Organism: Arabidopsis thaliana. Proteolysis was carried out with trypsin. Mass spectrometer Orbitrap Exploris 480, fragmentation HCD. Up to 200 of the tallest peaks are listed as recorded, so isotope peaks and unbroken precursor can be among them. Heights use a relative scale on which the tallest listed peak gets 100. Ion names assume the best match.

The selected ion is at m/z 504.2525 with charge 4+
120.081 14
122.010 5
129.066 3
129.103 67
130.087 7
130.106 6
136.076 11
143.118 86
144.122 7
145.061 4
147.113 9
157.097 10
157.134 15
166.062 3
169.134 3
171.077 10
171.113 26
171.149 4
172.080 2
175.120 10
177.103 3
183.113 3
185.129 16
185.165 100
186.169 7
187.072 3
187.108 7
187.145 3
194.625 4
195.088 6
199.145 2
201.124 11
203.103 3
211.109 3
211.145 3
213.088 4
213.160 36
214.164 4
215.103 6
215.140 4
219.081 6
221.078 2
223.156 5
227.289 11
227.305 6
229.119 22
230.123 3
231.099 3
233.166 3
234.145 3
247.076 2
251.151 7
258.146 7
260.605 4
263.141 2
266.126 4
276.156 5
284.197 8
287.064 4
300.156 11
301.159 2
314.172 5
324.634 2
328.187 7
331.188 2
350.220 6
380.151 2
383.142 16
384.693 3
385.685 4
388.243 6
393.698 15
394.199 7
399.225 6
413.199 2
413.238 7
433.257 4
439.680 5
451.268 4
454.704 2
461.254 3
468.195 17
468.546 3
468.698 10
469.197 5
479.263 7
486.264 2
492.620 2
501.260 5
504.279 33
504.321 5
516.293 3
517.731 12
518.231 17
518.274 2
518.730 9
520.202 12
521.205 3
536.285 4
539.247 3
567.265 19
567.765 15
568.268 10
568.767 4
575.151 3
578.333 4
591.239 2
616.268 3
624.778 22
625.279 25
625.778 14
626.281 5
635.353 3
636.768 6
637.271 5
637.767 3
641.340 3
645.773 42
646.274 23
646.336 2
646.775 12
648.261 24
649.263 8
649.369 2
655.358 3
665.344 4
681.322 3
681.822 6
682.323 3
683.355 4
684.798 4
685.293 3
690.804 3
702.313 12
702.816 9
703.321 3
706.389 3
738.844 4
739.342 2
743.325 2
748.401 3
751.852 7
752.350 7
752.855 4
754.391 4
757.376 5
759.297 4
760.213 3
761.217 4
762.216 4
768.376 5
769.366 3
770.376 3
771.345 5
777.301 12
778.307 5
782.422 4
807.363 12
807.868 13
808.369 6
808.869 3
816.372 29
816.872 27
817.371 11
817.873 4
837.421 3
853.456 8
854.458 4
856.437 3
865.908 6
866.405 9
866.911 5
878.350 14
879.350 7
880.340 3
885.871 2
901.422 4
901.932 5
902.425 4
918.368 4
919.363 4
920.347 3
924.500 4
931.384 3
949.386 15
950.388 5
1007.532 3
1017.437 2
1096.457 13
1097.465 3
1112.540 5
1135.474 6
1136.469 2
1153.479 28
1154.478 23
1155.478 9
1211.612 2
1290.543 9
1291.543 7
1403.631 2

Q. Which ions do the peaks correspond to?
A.
m/z 147.113: y1
m/z 234.145: y2
m/z 383.142: y3
m/z 520.202: y4
m/z 260.605: y4^2+
m/z 591.239: y5
m/z 648.261: y6
m/z 324.634: y6^2+
m/z 777.301: y7
m/z 878.350: y8
m/z 439.680: y8^2+
m/z 949.386: y9
m/z 1096.457: y10
m/z 1153.479: y11
m/z 1290.543: y12
m/z 645.773: y12^2+
m/z 1403.631: y13
m/z 702.313: y13^2+
m/z 468.546: y13^3+
m/z 751.852: y14^2+
m/z 816.372: y15^2+
m/z 865.908: y16^2+
m/z 901.422: y17^2+
m/z 213.160: b2
m/z 284.197: b3
m/z 129.103: y1-H2O
m/z 130.087: y1-NH3
m/z 759.297: y7-H2O
m/z 380.151: y7-H2O^2+
m/z 931.384: y9-H2O
m/z 1135.474: y11-H2O
m/z 636.768: y12-H2O^2+
m/z 807.363: y15-H2O^2+
m/z 185.165: a2
m/z 266.126: internal GAH
m/z 300.156: internal AVE
m/z 328.187: internal VEV
m/z 350.220: internal VLH
m/z 399.225: internal AVEV
m/z 413.238: internal LAVE
m/z 479.263: internal EVLH
m/z 120.081: immonium F
m/z 130.106: y1-H2O M+1
m/z 186.169: a2 M+1
m/z 214.164: b2 M+1
m/z 301.159: internal AVE M+1
m/z 521.205: y4 M+1
m/z 637.271: y12-H2O^2+ M+1
m/z 637.767: y12-H2O^2+ M+2
m/z 646.274: y12^2+ M+1
m/z 646.775: y12^2+ M+2
m/z 649.263: y6 M+1
m/z 702.816: y13^2+ M+1
m/z 703.321: y13^2+ M+2
m/z 752.350: y14^2+ M+1
m/z 752.855: y14^2+ M+2
m/z 778.307: y7 M+1
m/z 807.868: y15-H2O^2+ M+1
m/z 808.369: y15-H2O^2+ M+2
m/z 808.869: y15-H2O^2+ M+3
m/z 816.872: y15^2+ M+1
m/z 817.371: y15^2+ M+2
m/z 817.873: y15^2+ M+3
m/z 866.405: y16^2+ M+1
m/z 866.911: y16^2+ M+2
m/z 879.350: y8 M+1
m/z 901.932: y17^2+ M+1
m/z 950.388: y9 M+1
m/z 1097.465: y10 M+1
m/z 1136.469: y11-H2O M+1
m/z 1154.478: y11 M+1
m/z 1155.478: y11 M+2
m/z 1291.543: y12 M+1

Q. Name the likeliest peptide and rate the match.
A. VLAVEVLHGFATEGAHC(mmts)SK
P(correct): 99%

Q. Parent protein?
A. DnaJ homolog subfamily C GRV2 (GRV2, F4IVL6), residues 2479 to 2497; it is shared, with other genes numbering 4.